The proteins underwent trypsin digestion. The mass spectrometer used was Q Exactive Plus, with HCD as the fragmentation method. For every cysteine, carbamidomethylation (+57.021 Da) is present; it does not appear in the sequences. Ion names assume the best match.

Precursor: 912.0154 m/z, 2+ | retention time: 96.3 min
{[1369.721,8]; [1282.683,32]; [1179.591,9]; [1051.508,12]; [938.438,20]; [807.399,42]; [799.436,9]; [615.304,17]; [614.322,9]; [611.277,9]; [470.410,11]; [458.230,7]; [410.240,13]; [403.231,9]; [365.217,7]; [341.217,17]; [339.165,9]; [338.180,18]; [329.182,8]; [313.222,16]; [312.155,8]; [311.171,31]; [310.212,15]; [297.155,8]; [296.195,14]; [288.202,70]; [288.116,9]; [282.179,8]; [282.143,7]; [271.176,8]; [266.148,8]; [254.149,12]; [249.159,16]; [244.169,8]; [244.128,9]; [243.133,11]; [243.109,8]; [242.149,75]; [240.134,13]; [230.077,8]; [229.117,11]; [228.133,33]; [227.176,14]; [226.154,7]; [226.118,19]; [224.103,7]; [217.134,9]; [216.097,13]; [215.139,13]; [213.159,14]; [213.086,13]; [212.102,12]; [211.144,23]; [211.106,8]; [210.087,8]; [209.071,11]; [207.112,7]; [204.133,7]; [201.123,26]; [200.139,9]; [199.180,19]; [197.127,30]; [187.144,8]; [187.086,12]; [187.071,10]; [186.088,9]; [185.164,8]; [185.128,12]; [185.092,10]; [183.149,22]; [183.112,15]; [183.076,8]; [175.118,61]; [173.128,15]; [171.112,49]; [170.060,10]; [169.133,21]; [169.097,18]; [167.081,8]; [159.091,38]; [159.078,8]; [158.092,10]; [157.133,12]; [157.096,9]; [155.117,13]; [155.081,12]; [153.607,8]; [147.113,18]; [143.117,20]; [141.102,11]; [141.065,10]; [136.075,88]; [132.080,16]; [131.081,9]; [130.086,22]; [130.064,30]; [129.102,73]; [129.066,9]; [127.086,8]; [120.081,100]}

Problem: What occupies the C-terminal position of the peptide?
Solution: R (arginine).

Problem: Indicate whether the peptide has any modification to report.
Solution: None to report.

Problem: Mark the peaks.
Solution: 143.117 [a2]; 158.092 [y1-NH3]; 171.112 [b2]; 175.118 [y1]; 228.133 [int(GAV)]; 242.149 [b3]; 271.176 [y2-NH3]; 282.179 [int(LAP)]; 288.202 [y2]; 313.222 [a4]; 341.217 [b4]; 403.231 [y3]; 615.304 [y5]; 799.436 [y7]; 1282.683 [y12]; 1369.721 [y13]

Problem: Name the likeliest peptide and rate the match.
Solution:
1) LGAVLSPATTLLAPDDLR [confident, 99%]